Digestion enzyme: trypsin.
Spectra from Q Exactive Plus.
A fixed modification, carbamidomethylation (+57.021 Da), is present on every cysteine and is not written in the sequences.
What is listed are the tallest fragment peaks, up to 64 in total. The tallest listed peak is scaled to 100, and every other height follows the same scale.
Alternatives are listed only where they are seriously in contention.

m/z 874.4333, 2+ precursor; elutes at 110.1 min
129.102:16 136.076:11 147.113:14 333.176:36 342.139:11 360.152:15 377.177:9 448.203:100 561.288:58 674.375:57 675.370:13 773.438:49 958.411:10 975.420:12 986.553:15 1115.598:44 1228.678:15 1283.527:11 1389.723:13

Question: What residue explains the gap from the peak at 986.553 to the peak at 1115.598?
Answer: With a residue mass of 129.043, glutamate (E) matches the gap of 129.045.

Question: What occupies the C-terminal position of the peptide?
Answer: Lysine (K)

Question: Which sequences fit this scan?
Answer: {"SGTNCLENVVILN(deam)GEK": 0.99}

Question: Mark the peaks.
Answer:
y(1)-H2O	129.102
y(1)	147.113
y(3)	333.176
b(4)-H2O	342.139
b(4)	360.152
y(4)	448.203
y(5)	561.288
y(6)	674.375
y(7)	773.438
b(9)	975.420
y(9)	986.553
y(10)	1115.598
y(11)	1228.678

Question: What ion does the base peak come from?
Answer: That's y(4) at m/z 448.203, in other words the last 4 residues (NGEK), charge 1+.

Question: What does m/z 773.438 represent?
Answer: m/z 773.438: y(7), the last 7 residues (VILNGEK), charge 1+.

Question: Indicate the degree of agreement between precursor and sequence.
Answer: Theory gives m/z 874.4302; the error is then +3.6 ppm.